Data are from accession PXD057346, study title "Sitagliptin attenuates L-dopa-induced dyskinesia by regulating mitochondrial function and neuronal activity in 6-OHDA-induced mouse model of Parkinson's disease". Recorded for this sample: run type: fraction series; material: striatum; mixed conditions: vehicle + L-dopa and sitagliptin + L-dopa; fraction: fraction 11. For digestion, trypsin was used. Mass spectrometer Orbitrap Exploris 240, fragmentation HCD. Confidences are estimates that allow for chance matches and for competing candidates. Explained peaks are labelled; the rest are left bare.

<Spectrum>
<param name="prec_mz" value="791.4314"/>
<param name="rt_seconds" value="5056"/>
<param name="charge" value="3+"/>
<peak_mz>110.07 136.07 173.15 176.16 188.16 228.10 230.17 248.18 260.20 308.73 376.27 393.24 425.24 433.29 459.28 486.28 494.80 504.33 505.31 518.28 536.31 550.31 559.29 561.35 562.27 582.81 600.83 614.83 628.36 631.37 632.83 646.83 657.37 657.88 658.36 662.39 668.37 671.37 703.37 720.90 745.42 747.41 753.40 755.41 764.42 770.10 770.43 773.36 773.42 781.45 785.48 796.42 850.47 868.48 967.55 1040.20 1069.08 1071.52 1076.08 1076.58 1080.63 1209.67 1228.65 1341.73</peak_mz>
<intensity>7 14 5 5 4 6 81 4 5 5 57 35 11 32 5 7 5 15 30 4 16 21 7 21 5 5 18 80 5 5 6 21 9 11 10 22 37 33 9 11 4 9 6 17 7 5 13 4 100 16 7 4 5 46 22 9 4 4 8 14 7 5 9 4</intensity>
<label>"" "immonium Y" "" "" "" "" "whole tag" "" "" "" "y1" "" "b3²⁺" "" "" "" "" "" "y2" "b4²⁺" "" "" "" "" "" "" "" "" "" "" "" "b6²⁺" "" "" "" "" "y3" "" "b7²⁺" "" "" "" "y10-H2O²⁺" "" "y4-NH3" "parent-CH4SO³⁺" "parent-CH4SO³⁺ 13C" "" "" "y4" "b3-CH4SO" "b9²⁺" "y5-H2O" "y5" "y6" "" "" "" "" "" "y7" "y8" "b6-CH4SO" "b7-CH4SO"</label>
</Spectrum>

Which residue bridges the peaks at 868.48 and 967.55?
The distance between the peaks is 99.07, which fits the residue mass of valine (V), 99.07.

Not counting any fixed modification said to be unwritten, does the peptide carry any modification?
Yes, as follows: a TMT 6/10/11-plex tag on the N-terminus, oxidation on M1, a TMT 6/10/11-plex tag on K2 and a TMT 6/10/11-plex tag on K13.

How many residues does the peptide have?
13 amino acid residues.

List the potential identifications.
[+229.1629]-M[+15.9949]K[+229.1629]DWQEIVSLYEK[+229.1629]
How sure: 99%
Alternative assignments: none

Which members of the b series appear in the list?
b3, b4, b6, b7 and b9.